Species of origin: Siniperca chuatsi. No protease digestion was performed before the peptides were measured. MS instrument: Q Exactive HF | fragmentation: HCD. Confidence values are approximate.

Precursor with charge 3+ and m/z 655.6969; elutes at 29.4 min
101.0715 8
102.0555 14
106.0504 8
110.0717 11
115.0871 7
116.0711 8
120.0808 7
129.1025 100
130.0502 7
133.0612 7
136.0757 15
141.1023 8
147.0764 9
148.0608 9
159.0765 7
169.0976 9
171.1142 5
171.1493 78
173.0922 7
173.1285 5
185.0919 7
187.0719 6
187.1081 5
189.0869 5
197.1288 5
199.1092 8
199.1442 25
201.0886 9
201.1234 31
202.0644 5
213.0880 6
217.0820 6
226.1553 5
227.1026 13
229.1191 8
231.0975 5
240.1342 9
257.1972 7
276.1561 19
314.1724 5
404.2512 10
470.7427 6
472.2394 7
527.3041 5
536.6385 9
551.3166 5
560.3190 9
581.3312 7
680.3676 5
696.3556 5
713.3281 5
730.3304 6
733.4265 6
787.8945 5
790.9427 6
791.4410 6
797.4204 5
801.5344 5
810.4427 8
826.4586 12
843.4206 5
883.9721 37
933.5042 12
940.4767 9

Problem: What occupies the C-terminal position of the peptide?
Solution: Glutamate [E].

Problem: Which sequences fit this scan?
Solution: VVDADEMYLKGKLVKKE
Probability correct: 99%

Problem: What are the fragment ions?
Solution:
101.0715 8 unknown
102.0555 14 E immonium
106.0504 8 unknown
110.0717 11 unknown
115.0871 7 unknown
116.0711 8 unknown
120.0808 7 unknown
129.1025 100 unknown
130.0502 7 y1-18
133.0612 7 unknown
136.0757 15 Y immonium
141.1023 8 unknown
147.0764 9 unknown
148.0608 9 y1
159.0765 7 unknown
169.0976 9 unknown
171.1142 5 unknown
171.1493 78 a2
173.0922 7 unknown
173.1285 5 unknown
185.0919 7 unknown
187.0719 6 unknown
187.1081 5 unknown
189.0869 5 unknown
197.1288 5 unknown
199.1092 8 unknown
199.1442 25 b2
201.0886 9 unknown
201.1234 31 unknown
202.0644 5 unknown
213.0880 6 unknown
217.0820 6 unknown
226.1553 5 unknown
227.1026 13 unknown
229.1191 8 unknown
231.0975 5 unknown
240.1342 9 unknown
257.1972 7 unknown
276.1561 19 y2
314.1724 5 b3
404.2512 10 y3
470.7427 6 unknown
472.2394 7 unknown
527.3041 5 unknown
536.6385 9 unknown
551.3166 5 unknown
560.3190 9 unknown
581.3312 7 unknown
680.3676 5 unknown
696.3556 5 unknown
713.3281 5 unknown
730.3304 6 unknown
733.4265 6 y12(2+)
787.8945 5 unknown
790.9427 6 y13(2+)
791.4410 6 y13(2+) M+1
797.4204 5 unknown
801.5344 5 unknown
810.4427 8 unknown
826.4586 12 y14(2+)
843.4206 5 unknown
883.9721 37 y15(2+)
933.5042 12 y16(2+)
940.4767 9 unknown